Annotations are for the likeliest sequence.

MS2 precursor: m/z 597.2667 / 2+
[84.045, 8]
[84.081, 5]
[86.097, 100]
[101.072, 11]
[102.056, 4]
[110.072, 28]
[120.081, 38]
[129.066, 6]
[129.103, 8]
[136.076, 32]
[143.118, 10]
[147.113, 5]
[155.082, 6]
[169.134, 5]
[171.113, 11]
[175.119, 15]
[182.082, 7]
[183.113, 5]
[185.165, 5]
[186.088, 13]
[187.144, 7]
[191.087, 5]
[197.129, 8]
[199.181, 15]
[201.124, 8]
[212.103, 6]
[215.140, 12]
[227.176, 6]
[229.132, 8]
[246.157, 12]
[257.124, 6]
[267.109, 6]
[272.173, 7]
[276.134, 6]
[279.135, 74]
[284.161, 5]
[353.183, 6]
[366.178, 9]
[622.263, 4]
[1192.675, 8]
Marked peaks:
  279.135 y(2)+
  120.081 imm F
  136.076 imm Y
  186.088 b(3)+
  101.072 a(2)+
  229.132 a(4)+
  84.045 imm Q-NH3
  182.082 y(1)+
  129.066 b(2)+
  257.124 b(4)+
  622.263 b(7)-H2O+
Best candidate: GAGAYGYFQPY 0.99
Molecular formula: C58H72N12O16
Error: -0.1 ppm
Explained intensity: 38%
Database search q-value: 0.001
Source protein: Catalase (katE, A0ABY3ZCM1)
Residues: 73-83
Peptide ends: one end was not made by the enzyme

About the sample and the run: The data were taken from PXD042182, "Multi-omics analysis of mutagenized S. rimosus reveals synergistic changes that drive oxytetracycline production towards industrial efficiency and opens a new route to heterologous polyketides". Species of origin: Streptomyces rimosus subsp. rimosus. Experimental condition: material: cells. Protease: trypsin. Acquisition instrument: Q Exactive HF. Multiply charged fragments may be listed at their singly charged m/z, since the data were charge-deconvoluted.